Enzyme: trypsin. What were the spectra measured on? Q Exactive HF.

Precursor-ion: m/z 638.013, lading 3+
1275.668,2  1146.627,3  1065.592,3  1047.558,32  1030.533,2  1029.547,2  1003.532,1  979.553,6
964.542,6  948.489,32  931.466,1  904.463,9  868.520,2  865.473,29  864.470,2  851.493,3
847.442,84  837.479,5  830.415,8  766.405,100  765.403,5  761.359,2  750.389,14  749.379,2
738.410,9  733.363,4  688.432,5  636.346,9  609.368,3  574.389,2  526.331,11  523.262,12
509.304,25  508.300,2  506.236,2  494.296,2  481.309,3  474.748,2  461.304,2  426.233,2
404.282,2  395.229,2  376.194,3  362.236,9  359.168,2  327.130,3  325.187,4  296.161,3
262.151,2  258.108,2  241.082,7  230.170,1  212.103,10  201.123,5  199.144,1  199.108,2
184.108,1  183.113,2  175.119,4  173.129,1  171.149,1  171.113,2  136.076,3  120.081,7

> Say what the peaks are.
m/z 120.081: F immonium
m/z 171.113: int. TP-CO
m/z 171.149: int. VV-CO
m/z 173.129: int. VT-CO
m/z 175.119: y1
m/z 183.113: int. VT-H2O
m/z 184.108: int. PN-CO
m/z 199.108: int. TP
m/z 199.144: int. VV
m/z 201.123: int. VT
m/z 212.103: int. PN
m/z 258.108: int. QE
m/z 262.151: y2
m/z 325.187: int. PNI
m/z 359.168: y3-NH3
m/z 362.236: b1
m/z 376.194: y3
m/z 426.233: int. TPNI
m/z 474.748: y8++
m/z 481.309: a2
m/z 506.236: y4-NH3
m/z 509.304: b2
m/z 523.262: y4
m/z 609.368: a3
m/z 636.346: y5
m/z 733.363: y6-NH3
m/z 738.410: a4
m/z 749.379: b4-NH3
m/z 750.389: y6
m/z 766.405: b4
m/z 830.415: y7-NH3
m/z 837.479: a5
m/z 847.442: y7
m/z 865.473: b5
m/z 931.466: y8-NH3
m/z 948.489: y8
m/z 964.542: b6
m/z 1029.547: y9-H2O
m/z 1030.533: y9-NH3
m/z 1047.558: y9
m/z 1065.592: b7
m/z 1146.627: y10
m/z 1275.668: y11

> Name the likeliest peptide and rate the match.
(+304.21)-GFQEVVTPNIFNSR (prob. 0.99)

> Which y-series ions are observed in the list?
y1, y2, y3, y4, y5, y6, y7, y8, y9, y10 and y11.

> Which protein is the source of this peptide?
Threonine--tRNA ligase 1, cytoplasmic (Tars1, Q5XHY5), residues 340 to 353; the same sequence is also encoded elsewhere (other genes: 1).

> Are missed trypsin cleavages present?
It has none.

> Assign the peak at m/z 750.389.
The annotation at m/z 750.389 is y6, which stands for the last 6 residues (NIFNSR), charge 1+.